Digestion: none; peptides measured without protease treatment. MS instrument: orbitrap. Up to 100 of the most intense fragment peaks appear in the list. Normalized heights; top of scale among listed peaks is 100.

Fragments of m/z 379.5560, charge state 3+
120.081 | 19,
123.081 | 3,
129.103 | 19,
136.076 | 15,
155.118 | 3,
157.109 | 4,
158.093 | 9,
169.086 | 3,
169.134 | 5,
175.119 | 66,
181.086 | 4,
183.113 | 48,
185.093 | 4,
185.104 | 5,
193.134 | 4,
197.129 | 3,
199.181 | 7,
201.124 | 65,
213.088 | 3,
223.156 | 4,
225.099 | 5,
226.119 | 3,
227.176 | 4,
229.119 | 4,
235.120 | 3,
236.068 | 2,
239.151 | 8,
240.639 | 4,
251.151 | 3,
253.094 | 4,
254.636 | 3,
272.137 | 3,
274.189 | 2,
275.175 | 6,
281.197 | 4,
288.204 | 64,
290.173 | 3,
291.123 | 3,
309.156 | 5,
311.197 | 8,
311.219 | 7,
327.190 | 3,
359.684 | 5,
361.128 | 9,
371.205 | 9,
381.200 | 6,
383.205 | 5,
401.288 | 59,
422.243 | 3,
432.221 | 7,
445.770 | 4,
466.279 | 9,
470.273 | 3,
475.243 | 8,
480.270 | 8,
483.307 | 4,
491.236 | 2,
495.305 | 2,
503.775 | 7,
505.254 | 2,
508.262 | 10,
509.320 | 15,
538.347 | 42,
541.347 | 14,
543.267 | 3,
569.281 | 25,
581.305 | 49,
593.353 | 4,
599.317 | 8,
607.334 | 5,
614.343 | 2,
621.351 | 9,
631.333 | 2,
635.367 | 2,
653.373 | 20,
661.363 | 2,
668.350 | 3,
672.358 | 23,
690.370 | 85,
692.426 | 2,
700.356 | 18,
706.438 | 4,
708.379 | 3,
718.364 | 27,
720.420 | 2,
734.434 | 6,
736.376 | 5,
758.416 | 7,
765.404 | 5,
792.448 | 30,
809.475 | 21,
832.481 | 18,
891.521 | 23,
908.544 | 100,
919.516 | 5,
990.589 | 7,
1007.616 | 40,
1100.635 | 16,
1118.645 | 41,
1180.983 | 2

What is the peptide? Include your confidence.
EVVRDHIIR
ID confidence: 0.99

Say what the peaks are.
157.11,y1-H2O
158.09,y1-NH3
175.12,y1
199.18,internal-II-CO
201.12,a2
223.16,internal-HI-CO
225.10,internal-DH-CO
227.18,internal-II
229.12,b2
251.15,internal-HI
253.09,internal-DH
272.14,internal-RD
288.20,y2
327.19,y5++
359.68,b6-H2O++
371.21,internal-VRD
401.29,y3
445.77,y7-H2O++
466.28,b4-H2O
470.27,internal-VVRD
495.31,y8-H2O++
508.26,internal-VRDH
538.35,y4
581.31,b5-H2O
599.32,b5
635.37,y5-H2O
653.37,y5
708.38,a6
718.36,b6-H2O
736.38,b6
792.45,y6-NH3
809.48,y6
891.52,y7-NH3
908.54,y7
990.59,y8-NH3
1007.62,y8

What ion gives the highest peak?
Peak m/z 908.544 -> y7: the last 7 residues (VRDHIIR), charge 1+.

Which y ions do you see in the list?
y1, y2, y3, y4, y5, y6, y7 and y8.